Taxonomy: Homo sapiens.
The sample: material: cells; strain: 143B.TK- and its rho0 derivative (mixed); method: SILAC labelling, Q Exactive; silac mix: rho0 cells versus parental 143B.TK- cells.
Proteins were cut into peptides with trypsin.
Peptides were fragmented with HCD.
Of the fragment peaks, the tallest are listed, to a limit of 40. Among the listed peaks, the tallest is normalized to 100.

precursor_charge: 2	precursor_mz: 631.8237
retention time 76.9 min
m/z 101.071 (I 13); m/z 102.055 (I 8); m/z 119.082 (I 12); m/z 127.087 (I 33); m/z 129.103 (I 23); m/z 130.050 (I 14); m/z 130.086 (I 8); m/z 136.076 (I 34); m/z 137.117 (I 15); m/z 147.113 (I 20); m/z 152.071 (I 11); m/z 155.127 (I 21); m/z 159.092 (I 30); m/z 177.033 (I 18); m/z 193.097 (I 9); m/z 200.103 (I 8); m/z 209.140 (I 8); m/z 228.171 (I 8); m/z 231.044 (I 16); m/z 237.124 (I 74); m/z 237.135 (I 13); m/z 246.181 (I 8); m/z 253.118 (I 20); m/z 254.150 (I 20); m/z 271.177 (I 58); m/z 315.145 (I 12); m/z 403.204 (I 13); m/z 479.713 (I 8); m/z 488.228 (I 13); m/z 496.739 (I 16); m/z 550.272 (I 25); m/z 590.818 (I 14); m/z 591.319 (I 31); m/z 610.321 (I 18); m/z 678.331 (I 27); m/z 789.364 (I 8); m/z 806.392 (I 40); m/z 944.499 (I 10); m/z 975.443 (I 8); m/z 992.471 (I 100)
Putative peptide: [+43.0058]-VKWQQFNNR
Reliability: near certain, 98%
Molecular formula: C56H83N19O15 | Calculated monoisotopic mass: 1261.6316 Da | From protein: Survival of motor neuron-related-splicing factor 30 (SMNDC1, O75940) | Position in protein: 176-184 | Organism: Homo sapiens | Neutral mass: 1261.633 Da | Order not shown by the fragments: V1-K2, N7-R9
Interpreted peaks: 992.471 (y7); 271.177 (b2); 806.392 (y6); 159.092 (immonium W); 678.331 (y5); 550.272 (y4); 254.150 (b2-NH3); 496.739 (y7++); 101.071 (immonium Q); 403.204 (y3); 488.228 (y7-NH3++); 315.145 (internal-WQ); 789.364 (y6-NH3); 975.443 (y7-NH3)